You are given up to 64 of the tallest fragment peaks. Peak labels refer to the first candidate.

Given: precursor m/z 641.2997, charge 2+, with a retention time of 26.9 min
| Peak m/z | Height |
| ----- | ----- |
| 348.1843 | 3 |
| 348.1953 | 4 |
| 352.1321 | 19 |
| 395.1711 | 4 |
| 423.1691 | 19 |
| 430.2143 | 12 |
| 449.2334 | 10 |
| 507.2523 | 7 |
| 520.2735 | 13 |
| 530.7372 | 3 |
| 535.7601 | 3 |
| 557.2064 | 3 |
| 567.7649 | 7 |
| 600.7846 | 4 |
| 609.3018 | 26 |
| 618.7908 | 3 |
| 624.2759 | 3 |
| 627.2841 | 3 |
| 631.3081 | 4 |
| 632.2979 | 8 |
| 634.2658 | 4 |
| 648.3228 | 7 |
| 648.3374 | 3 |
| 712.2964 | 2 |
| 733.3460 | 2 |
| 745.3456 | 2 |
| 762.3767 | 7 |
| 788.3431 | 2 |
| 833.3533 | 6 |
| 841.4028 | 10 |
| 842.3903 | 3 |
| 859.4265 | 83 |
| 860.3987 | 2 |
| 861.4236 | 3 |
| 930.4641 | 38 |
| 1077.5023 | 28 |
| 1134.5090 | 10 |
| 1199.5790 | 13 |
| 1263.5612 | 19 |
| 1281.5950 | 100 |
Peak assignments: 348.1843 [y3 +NSK], 449.2334 [y4 +T], 520.2735 [y5 +A], 648.3374 [y6 +Q], 762.3767 [y7 +N], 859.4265 [y8 +P], 430.2143 [y8++], 930.4641 [y9 +A], 1077.5023 [y10 +M[Oxidation]], 1134.5090 [y11 +G], 567.7649 [y11++], 352.1321 [b3 +FGM[Oxidation]], 423.1691 [b4 +A], 634.2658 [b6 +PN], 833.3533 [b8 +QA], 631.3081 [y6-NH3], 745.3456 [y7-NH3], 841.4028 [y8-H2O], 842.3903 [y8-NH3], 530.7372 [y10-NH3++], 609.3018 [precursor-CH4SO++], 632.2979 [precursor-H2O++], 1281.5950 [precursor]
Candidate sequences:
  FGM[Oxidation]APNQATNSK, almost certain, 99%
Formula: C53H84N16O19S
Precursor mass error: +2.3 ppm
Explained intensity: 83%
Backbone bonds with an ion: 9 of 11
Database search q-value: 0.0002
Measured neutral mass: 1280.585 Da
Order not fixed by the main ion series: N10-K12

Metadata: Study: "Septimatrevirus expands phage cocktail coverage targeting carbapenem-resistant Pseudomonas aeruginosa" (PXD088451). enzyme=trypsin. Run on timsTOF HT.